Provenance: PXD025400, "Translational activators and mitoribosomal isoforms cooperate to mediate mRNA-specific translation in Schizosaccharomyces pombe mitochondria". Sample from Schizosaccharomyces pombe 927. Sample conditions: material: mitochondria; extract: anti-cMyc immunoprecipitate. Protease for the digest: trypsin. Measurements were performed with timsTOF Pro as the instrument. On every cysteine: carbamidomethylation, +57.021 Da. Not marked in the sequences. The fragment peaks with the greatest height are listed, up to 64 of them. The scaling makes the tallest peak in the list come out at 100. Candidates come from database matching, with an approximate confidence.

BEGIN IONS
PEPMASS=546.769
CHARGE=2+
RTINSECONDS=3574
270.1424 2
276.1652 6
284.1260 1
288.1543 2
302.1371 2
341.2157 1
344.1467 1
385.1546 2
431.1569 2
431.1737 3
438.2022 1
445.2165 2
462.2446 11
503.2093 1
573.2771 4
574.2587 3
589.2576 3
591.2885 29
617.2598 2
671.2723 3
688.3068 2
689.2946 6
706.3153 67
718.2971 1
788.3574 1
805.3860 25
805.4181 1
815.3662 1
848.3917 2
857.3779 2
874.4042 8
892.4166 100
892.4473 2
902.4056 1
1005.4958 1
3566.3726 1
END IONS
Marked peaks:
m/z 270.1424: b3-H2O
m/z 276.1652: y2
m/z 288.1543: b3
m/z 344.1467: VDE internal
m/z 431.1569: DEW internal
m/z 431.1737: SVDE internal
m/z 438.2022: y7-NH3^2+
m/z 445.2165: y3-NH3
m/z 462.2446: y3
m/z 573.2771: y4-H2O
m/z 574.2587: y4-NH3
m/z 591.2885: y4
m/z 688.3068: y5-H2O
m/z 689.2946: y5-NH3
m/z 706.3153: y5
m/z 788.3574: y6-NH3
m/z 805.3860: y6
m/z 874.4042: y7-H2O
m/z 892.4166: y7
m/z 1005.4958: y8
Candidates:
1. SLSVDEWTR - firm, 99%
Calculated monoisotopic mass: 1091.5247 Da
Matched intensity: 91%
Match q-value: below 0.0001
Protein: Dolichyl-phosphate-mannose--protein mannosyltransferase 4 (ogm4, O42933)
Position in protein: 755-763
Precursor neutral mass: 1091.523 Da
Order taken from the database: T8-R9